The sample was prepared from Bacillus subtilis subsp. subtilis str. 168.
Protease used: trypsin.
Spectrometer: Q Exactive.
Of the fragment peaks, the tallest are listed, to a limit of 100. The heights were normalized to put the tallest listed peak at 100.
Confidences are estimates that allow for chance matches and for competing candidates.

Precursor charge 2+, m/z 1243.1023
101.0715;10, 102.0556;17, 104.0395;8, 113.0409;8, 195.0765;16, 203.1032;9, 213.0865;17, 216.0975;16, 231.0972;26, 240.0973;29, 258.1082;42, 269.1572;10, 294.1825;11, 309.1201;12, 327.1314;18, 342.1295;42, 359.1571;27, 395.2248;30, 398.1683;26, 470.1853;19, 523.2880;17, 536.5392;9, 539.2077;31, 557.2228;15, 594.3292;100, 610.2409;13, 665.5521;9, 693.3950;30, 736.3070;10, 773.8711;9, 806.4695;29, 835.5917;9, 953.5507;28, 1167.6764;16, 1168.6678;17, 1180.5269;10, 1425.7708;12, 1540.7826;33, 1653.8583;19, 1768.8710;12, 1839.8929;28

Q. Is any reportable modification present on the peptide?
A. Nope.

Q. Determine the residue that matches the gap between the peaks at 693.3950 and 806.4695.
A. Here the gap is 113.0745, a match for leucine or isoleucine (L/I) with its residue mass of 113.0841.

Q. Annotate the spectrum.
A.
294.1825 y2
395.2248 y3
523.2880 y4
594.3292 y5
693.3950 y6
806.4695 y7
953.5507 y8
1167.6764 y10
1425.7708 y12
1540.7826 y13
1653.8583 y14
1768.8710 y15
231.0972 b2
213.0865 b2-H2O
342.1295 b3-H2O
470.1853 b4-H2O
557.2228 b5-H2O
102.0556 a1
203.1032 a2
216.0975 QS internal
240.0973 EQ-H2O internal
258.1082 EQ internal
359.1571 TEQ internal
101.0715 imm Q

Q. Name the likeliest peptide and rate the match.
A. ETEQSAADLDEETLFLVAQTFK (0.99)